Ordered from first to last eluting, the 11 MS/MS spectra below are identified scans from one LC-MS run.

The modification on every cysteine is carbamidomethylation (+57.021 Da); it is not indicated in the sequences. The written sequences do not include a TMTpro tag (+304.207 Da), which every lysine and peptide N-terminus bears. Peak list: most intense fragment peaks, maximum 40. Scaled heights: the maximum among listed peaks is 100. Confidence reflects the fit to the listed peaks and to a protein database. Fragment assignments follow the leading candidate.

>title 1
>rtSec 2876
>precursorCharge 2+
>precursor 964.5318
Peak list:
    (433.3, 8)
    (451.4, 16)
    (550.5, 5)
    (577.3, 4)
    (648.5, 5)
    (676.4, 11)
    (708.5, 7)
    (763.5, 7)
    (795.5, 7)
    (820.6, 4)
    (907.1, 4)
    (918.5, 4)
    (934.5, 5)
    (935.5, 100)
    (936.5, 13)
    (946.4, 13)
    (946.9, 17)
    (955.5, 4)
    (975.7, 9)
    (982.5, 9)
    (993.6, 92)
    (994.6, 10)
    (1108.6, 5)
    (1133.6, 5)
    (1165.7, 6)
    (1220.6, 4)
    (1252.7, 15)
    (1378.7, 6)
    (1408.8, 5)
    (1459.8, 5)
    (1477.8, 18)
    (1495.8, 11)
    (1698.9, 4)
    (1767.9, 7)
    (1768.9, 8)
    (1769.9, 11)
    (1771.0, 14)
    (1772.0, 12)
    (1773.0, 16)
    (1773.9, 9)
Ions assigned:
- y1, 451.4
- y2, 550.5
- y4, 708.5
- y5, 795.5
- y7, 993.6
- y8, 1108.6
- y9, 1165.7
- y10, 1252.7
- y12, 1408.8
- y13, 1495.8
- b1, 433.3
- b3, 577.3
- b4, 676.4
- b5, 763.5
- b6, 820.6
- b7, 935.5
- b9, 1133.6
- b10, 1220.6
- b12, 1378.7
- b13, 1477.8
- y7-H2O, 975.7
- b7-NH3, 918.5
- b13-H2O, 1459.8
- a4, 648.5
- prec-H2O^2+, 955.5
- b7 13C, 936.5
- y7 13C, 994.6
Candidates, best first: {"QSGVSGDPTSGTVK": "99%"}

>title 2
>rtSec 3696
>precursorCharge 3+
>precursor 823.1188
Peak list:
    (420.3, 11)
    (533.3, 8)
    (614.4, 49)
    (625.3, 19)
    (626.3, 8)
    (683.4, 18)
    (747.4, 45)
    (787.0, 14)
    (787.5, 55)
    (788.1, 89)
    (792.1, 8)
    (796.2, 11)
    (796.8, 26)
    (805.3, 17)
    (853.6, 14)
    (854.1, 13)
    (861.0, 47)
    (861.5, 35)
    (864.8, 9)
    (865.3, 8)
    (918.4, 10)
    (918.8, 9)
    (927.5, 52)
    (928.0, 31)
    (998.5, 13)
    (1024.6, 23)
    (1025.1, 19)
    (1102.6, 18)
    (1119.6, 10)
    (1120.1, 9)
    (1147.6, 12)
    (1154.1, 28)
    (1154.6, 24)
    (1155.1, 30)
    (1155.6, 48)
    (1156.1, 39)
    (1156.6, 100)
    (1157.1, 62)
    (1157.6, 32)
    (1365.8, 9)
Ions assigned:
- y2, 614.4
- y6, 998.5
- y7, 1154.6
- y9, 1365.8
- y11^2+, 796.8
- y13^2+, 861.0
- y16^2+, 1024.6
- b1, 420.3
- b2, 533.3
- b4, 747.4
- b8, 1102.6
- b15^2+, 927.5
- y11-H2O^2+, 788.1
- y9^2+ or y16^3+, 683.4
- y14^2+ or b15-H2O^2+, 918.4
Candidates, best first: {"DLVDGAQVPNRPATDYK": "99%"}

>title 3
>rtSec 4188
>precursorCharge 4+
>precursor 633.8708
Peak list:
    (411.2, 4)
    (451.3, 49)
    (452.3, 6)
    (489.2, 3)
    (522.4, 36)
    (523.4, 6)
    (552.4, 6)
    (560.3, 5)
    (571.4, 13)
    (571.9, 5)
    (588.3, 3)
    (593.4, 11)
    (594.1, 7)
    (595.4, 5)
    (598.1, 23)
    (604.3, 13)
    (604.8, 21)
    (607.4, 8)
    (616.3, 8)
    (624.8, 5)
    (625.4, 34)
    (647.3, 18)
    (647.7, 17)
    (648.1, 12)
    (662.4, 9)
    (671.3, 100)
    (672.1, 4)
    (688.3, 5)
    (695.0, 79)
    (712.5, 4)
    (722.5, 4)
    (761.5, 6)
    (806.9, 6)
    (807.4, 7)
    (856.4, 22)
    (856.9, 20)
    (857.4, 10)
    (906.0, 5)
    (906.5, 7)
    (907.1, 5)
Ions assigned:
- y1, 451.3
- y2, 522.4
- y3, 593.4
- y4, 722.5
- y5^2+, 411.2
- b13^2+, 806.9
- b14^2+, 856.9
- b15^2+, 906.0
- y1 13C, 452.3
- y2 13C, 523.4
Candidates, best first: {"AVVQPGGSVRDELVVEAAK": "90%"}

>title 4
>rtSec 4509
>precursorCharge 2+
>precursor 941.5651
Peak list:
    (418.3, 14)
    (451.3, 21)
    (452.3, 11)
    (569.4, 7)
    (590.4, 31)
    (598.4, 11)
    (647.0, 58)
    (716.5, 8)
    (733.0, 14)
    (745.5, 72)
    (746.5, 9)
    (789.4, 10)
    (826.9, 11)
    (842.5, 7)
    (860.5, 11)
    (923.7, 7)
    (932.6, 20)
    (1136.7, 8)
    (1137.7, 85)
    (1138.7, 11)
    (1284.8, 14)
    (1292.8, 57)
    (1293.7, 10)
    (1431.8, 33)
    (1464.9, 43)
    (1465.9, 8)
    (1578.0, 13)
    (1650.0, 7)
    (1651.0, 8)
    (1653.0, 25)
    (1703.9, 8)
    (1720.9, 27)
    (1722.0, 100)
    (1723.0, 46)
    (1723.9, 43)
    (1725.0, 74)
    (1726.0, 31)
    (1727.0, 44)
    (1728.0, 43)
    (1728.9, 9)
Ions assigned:
- y1, 451.3
- y2, 598.4
- y3, 745.5
- y4, 860.5
- y5, 1292.8
- y5^2+, 647.0
- y7, 1464.9
- y7^2+, 733.0
- b1, 418.3
- b3, 590.4
- b5, 1137.7
- b5^2+, 569.4
- b6, 1284.8
- b7, 1431.8
- b7^2+, 716.5
- y4-H2O, 842.5
- prec-H2O^2+, 932.6
- y3 13C, 746.5
- b5 13C, 1138.7
- y5 13C, 1293.7
- y7 13C, 1465.9
Candidates, best first: {"IGDKDFFK": "99%"}

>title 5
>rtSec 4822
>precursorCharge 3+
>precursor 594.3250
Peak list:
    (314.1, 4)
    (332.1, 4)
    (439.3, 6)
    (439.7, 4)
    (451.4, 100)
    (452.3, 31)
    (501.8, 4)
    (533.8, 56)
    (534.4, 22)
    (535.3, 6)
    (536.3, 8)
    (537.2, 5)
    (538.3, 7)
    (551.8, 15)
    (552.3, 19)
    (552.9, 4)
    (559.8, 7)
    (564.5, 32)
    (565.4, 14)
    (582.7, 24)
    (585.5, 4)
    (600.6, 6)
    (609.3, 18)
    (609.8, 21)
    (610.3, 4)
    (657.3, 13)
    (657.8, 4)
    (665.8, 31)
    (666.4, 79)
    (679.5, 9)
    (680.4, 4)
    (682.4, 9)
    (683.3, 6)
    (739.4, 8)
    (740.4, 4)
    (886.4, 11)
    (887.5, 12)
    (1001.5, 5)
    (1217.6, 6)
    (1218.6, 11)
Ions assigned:
- y1, 451.4
- y2, 564.5
- y3, 679.5
- b3, 682.4
- b4, 739.4
- b5, 886.4
- b6, 1001.5
- b7^2+, 551.8
- b8, 1217.6
- b8^2+, 609.3
- b9^2+, 665.8
- y5-H2O^2+, 439.3
- y1 13C, 452.3
- y2 13C, 565.4
- y3 13C, 680.4
- b4 13C, 740.4
Candidates, best first: {"ETFGFDTDLK": "99%"}

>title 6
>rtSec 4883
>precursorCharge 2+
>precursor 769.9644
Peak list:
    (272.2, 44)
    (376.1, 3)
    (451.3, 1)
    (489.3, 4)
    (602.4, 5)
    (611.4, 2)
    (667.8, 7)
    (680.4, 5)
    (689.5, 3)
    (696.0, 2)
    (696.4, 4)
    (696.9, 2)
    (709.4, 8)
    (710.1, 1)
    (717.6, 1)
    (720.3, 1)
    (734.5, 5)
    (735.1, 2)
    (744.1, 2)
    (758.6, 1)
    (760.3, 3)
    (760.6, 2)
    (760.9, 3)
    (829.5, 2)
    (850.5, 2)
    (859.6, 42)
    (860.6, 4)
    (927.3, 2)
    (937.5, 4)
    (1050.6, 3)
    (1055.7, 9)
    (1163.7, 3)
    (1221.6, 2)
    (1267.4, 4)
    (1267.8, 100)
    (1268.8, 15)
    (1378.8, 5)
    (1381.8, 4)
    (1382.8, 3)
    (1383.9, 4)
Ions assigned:
- y2, 272.2
- y6, 680.4
- y8, 850.5
- y9, 937.5
- y10, 1050.6
- y11, 1163.7
- b1, 376.1
- b2, 489.3
- b3, 602.4
- b4, 689.5
- b5, 760.6
- b6, 859.6
- b8, 1055.7
- b10, 1267.8
- prec-H2O^2+, 760.9
- b6 13C, 860.6
- b10 13C, 1268.8
Candidates, best first: {"ALLSAVPVPDPR": "99%"}

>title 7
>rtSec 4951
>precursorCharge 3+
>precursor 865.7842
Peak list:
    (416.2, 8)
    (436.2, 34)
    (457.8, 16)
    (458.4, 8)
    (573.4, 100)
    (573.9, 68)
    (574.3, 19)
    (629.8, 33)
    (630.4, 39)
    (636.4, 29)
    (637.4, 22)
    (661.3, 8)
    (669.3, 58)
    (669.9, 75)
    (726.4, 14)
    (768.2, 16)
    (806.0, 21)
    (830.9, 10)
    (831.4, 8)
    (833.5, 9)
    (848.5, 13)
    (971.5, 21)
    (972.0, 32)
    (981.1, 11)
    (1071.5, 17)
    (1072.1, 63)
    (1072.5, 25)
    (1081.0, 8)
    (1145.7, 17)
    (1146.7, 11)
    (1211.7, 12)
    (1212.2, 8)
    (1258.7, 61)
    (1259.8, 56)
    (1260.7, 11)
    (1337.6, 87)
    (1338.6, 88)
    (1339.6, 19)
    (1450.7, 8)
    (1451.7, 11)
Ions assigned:
- y3, 436.2
- y5, 636.4
- y11, 1337.6
- y11^2+, 669.3
- y12, 1450.7
- b4, 661.3
- b6, 831.4
- b9, 1145.7
- b9^2+, 573.4
- b10, 1258.7
- b10^2+, 629.8
- b16-H2O^2+, 971.5
- b18-H2O^2+, 1071.5
- b9 13C, 1146.7
- b10 13C, 1259.8
- y11 13C, 1338.6
Candidates, best first: {"IEGGVATNVIPDECTVTVNFR": "90%"}

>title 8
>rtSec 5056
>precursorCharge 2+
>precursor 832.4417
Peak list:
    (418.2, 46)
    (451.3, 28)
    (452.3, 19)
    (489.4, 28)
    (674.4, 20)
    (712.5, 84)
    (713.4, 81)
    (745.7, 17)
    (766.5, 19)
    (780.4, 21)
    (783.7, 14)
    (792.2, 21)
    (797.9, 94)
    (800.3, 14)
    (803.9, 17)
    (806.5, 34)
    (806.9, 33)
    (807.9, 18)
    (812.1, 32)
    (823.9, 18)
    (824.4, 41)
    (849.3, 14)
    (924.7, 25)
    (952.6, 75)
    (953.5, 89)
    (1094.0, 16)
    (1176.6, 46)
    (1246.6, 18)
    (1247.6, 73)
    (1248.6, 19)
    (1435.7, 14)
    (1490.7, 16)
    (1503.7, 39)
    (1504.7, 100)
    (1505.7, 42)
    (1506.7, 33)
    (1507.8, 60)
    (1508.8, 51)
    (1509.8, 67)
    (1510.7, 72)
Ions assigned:
- y5, 712.5
- y10, 1246.6
- b1, 418.2
- b2, 489.4
- b4, 674.4
- b6, 952.6
Candidates, best first: {"LAANYDLFNYR": "90%"}

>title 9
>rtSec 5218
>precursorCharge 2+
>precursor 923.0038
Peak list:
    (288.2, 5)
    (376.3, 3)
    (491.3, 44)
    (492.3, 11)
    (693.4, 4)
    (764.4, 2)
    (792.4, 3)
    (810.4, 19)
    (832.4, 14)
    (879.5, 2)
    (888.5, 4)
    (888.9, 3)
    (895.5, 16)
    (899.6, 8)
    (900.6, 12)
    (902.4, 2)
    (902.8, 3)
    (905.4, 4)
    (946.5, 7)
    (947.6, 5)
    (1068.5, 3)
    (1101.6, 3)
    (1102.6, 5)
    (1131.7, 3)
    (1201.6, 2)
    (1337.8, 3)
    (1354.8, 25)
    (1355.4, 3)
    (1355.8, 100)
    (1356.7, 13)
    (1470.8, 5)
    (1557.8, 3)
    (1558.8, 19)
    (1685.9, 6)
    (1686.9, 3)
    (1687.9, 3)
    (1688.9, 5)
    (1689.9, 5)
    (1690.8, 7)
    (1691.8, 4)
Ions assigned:
- y2, 288.2
- y9, 899.6
- y11, 1101.6
- y14, 1354.8
- b1, 376.3
- b2, 491.3
- b7, 946.5
- b10, 1201.6
- b14, 1557.8
- y8-H2O, 810.4
- y14-NH3, 1337.8
- a9, 1102.6
- b2 13C, 492.3
Candidates, best first: {"ADPGVSDALAGALDLR": "90%"}

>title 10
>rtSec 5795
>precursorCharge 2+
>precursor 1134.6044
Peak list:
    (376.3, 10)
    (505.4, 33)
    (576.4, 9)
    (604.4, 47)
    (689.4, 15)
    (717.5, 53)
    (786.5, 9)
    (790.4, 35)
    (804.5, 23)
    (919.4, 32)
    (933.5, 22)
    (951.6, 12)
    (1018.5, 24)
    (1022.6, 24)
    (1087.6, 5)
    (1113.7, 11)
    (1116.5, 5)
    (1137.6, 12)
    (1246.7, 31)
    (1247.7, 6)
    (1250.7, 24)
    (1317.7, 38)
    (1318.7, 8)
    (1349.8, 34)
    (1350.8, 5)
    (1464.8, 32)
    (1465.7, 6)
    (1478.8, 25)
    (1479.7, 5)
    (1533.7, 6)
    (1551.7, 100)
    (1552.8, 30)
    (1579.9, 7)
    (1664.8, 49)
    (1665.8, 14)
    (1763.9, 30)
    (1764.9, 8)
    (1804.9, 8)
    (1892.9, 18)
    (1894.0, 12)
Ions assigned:
- y7, 689.4
- y8, 790.4
- y9, 919.4
- y10, 1018.5
- y12, 1246.7
- y13, 1317.7
- y14, 1464.8
- y15, 1551.7
- y16, 1664.8
- y17, 1763.9
- y18, 1892.9
- b1, 376.3
- b2, 505.4
- b3, 604.4
- b4, 717.5
- b5, 804.5
- b6, 951.6
- b7, 1022.6
- b8, 1137.6
- b9, 1250.7
- b10, 1349.8
- b11, 1478.8
- b12, 1579.9
- b16, 1894.0
- y11-H2O, 1113.7
- y15-H2O, 1533.7
- b5-H2O, 786.5
- b6-H2O, 933.5
- b15-H2O, 1804.9
- a3, 576.4
- y12 13C, 1247.7
- y13 13C, 1318.7
- b10 13C, 1350.8
- y14 13C, 1465.7
- b11 13C, 1479.7
- y15 13C, 1552.8
- y16 13C, 1665.8
- y17 13C, 1764.9
Candidates, best first: {"AEVISFADLVETGSVAEAR": "99%"}

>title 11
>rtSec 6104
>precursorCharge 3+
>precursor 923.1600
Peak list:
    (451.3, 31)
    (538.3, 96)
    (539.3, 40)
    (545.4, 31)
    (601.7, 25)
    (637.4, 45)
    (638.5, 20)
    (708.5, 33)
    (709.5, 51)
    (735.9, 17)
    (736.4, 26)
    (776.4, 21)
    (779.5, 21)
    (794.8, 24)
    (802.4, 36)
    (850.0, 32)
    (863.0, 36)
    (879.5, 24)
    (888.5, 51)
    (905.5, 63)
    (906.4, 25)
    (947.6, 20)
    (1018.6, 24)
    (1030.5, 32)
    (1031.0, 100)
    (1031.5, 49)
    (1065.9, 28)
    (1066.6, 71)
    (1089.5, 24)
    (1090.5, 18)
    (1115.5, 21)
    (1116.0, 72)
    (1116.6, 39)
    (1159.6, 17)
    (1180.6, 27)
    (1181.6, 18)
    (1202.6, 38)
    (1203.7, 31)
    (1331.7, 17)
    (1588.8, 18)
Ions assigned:
- y1, 451.3
- y2, 538.3
- y3, 637.4
- y4, 708.5
- y5, 779.5
- y9, 1180.6
- b6, 947.6
- b7, 1018.6
- b8, 1089.5
- b8^2+, 545.4
- b9, 1202.6
- b11^2+, 709.5
- b13^2+, 794.8
- b18^2+, 1031.0
- b19^2+, 1065.9
- b20^2+, 1116.0
- b21^2+, 1159.6
- b12-H2O^2+, 735.9
- y2 13C, 539.3
- y3 13C, 638.5
- b8 13C, 1090.5
- y9 13C, 1181.6
- b9 13C, 1203.7
Candidates, best first: {"DDADLLAAIQSAVDDGNAAVSK": "99%"}

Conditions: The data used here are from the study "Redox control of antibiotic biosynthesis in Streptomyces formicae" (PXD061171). The sample analysed here came from Streptomyces formicae. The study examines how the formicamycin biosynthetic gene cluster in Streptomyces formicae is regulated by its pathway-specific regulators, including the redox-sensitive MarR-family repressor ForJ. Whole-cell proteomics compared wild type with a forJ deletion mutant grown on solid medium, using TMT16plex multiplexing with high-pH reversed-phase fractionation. Conditions of this sample: material: whole-cell biomass; medium: SFM agar; time: 5 days growth. Digestion of the proteins employed trypsin. Acquired on Orbitrap Eclipse with CID. Expect fragment mass errors of up to 0.5 m/z.